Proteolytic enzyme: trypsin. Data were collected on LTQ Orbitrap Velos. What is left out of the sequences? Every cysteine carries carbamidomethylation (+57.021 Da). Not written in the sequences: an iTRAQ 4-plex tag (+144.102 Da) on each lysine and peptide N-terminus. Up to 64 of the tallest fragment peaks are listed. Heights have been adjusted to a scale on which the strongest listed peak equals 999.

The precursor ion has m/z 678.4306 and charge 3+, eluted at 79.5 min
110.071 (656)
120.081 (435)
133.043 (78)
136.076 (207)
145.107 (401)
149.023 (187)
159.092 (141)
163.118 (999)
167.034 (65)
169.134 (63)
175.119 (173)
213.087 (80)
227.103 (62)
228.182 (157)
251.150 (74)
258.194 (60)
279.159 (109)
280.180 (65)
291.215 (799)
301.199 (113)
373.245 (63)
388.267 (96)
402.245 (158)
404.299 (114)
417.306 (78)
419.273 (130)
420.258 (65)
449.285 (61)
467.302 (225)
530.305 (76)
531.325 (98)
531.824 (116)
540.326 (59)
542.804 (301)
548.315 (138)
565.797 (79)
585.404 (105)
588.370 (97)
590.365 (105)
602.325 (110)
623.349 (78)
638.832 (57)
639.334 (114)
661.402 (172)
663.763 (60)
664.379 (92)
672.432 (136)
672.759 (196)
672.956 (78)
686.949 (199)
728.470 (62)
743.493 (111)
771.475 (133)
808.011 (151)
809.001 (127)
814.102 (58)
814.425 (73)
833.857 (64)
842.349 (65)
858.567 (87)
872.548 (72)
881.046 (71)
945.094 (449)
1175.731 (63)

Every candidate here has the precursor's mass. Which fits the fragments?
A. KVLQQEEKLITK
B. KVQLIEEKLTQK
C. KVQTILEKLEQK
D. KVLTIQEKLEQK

Option C. The counts of b and y ions that match are 3 for A, 5 for B, 15 for C and 11 for D.

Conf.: high
Peak identities: 291.215 [y_1 +K], 419.273 [y_2 +Q], 548.315 [y_3 +E], 661.402 [y_4 +L], 467.302 [y_5++ +K], 531.824 [y_6++ +E], 1175.731 [y_7 +L], 588.370 [y_7++], 809.001 [y_11++], 417.306 [b_1 +K], 373.245 [b_4++ +VQT], 858.567 [b_5 +I], 686.949 [b_8++ +LEK], 743.493 [b_9++ +L], 808.011 [b_10++ +E], 402.245 [y_2-NH3], 530.305 [y_3-H2O], 672.432 [parent-H2O+++], 672.759 [parent-NH3+++]